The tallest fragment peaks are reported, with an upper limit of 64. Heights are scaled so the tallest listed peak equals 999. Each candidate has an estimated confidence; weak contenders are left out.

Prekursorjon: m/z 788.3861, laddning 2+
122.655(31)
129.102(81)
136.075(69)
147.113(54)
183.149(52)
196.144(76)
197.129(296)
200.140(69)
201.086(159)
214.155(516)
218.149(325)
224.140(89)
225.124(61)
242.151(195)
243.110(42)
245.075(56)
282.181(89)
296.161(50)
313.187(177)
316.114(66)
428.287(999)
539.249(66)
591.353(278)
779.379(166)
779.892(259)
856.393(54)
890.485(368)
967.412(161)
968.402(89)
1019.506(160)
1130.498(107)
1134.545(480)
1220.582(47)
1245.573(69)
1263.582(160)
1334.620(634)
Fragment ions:
- y1, 147.11
- y2, 218.15
- y4, 428.29
- y5, 591.35
- y8, 890.49
- y9, 1019.51
- y10, 1134.55
- y11, 1263.58
- y12, 1334.62
- b2, 242.15
- b3, 313.19
- y1-H2O, 129.10
- y2-H2O, 200.14
- y11-H2O, 1245.57
- b2-H2O, 224.14
- b2-NH3, 225.12
- b3-NH3, 296.16
- b5-H2O, 539.25
- b9-H2O, 967.41
- b9-NH3, 968.40
- a2, 214.16
- parent-H2O 2+, 779.38
- int(AE), 201.09
- int(NQ), 243.11
- int(ED), 245.08
- int(PIA), 282.18
- int(AED), 316.11
- immonium Y, 136.08
Possible sequences:
#1 QLAEDEGNQYPIAK (confidence 0.99)
Formula: C68H106N18O25
Matched intensity: 86%
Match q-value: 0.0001
Measured neutral mass: 1574.758 Da
Residues whose order the peaks leave open: Q1-L2, G7-Q9, P11-I12

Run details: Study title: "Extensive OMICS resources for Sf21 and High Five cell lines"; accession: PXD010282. The study covers Spodoptera frugiperda and Trichoplusia ni. Conditions of this sample: strain: High Five; material: cells; extract: tryptic peptides, high pH reversed-phase prefractionated; method: MaxQuant Andromeda peak list, HCD FTMS. Digestion of the proteins employed trypsin. Fragment peaks have been charge-reduced to 1+ wherever their charge could be determined.